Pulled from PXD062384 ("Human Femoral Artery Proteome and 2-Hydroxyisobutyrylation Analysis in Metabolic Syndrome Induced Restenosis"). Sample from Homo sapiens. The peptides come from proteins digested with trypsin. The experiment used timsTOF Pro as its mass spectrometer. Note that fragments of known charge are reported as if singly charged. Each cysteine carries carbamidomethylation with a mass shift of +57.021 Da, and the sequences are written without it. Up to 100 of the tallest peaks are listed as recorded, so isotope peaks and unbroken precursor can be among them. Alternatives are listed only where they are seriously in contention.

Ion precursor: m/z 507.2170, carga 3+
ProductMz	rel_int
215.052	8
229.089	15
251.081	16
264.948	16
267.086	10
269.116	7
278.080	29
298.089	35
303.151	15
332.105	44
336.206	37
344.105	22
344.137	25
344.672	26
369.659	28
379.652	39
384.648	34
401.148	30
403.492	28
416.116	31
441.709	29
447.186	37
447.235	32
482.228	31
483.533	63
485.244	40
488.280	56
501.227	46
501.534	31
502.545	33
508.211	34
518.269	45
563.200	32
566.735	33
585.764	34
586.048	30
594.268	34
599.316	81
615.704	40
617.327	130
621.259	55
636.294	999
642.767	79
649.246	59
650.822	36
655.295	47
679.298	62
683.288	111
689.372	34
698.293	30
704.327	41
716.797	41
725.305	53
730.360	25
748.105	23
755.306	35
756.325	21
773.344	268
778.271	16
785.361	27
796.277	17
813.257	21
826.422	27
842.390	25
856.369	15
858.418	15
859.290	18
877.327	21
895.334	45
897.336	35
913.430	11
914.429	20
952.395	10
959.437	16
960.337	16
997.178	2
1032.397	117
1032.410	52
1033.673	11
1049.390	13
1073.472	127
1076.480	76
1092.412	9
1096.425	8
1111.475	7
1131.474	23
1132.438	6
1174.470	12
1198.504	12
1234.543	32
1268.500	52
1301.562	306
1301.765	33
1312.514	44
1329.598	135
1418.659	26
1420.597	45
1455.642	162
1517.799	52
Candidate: AM(ox)NNNWHPGCFR
Probability: 99%
Close rivals: none close
Modified residues: oxidation on M2
Formula: C64H90N22O18S2
Monoisotopic mass: 1518.6245 Da
Intensity explained: 39%
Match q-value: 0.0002
Protein's organism: Homo sapiens
Residues the ladder does not order: A1-M2, P8-G9, C10-R12
Assignments: [(482.228, "y(3) +CFR"), (636.294, "y(5) +PG"), (773.344, "y(6) +H"), (959.437, "y(7) +W"), (1073.472, "y(8) +N"), (594.268, "y(9)(2+) +N"), (1301.562, "y(10) +N"), (756.325, "y(6)-NH3"), (642.767, "y(10)-NH3(2+)"), (683.288, "b(6)-CH4SO"), (501.534, "parent-NH3(3+)")]